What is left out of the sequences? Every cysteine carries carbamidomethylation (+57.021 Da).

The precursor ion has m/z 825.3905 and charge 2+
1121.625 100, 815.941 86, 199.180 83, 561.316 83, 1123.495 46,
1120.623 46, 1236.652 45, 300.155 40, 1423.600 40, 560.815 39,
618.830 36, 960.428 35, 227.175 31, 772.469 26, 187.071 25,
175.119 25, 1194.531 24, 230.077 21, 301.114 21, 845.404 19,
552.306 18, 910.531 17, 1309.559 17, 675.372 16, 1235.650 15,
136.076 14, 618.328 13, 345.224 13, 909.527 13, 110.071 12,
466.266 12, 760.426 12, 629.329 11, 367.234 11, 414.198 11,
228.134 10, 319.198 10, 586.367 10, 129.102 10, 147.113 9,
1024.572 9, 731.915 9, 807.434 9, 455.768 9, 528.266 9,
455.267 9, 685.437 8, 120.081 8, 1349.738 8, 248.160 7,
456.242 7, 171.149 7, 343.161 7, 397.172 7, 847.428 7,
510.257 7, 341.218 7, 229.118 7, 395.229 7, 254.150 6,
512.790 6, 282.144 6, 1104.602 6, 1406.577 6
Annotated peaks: {"a_2": 199.18, "y_9": 1123.50, "y_12": 1423.60, "y_8": 960.43, "b_2": 227.18, "y_10": 1194.53, "int. NDA": 301.11, "y_7": 845.40, "y_11": 1309.56, "imm Y": 136.08, "y_4": 466.27, "y_5": 629.33, "y_7-H2O^2": 414.20, "y_3": 319.20, "y_1-H2O": 129.10, "y_1": 147.11, "imm F": 120.08, "y_2": 248.16, "b_4": 456.24, "int. IND": 343.16, "b_5-NH3": 510.26, "b_3": 341.22, "y_12-NH3": 1406.58}
Putative peptide: LINDAYDSEYFATK
Confidence in the match: confident
Runners-up: n/a
Intensity explained: 34% | Cleavages seen: 11 of 13 | Precursor neutral mass: 1648.766 Da | Order not shown by the fragments: S8-E9
Probable second peptide in the scan: EGLIDPNHSVQIGIR/2 at m/z 824.45, with y_1 175.12, b_2 187.07, b_3 300.16, y_3 345.22, b_5 528.27, y_5 586.37, y_6 685.44, y_7 772.47, y_8 909.53, y_10 1120.62, y_11 1235.65

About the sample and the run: The digestion used trypsin. The instrument was Orbitrap Exploris 480, and the fragmentation method was HCD.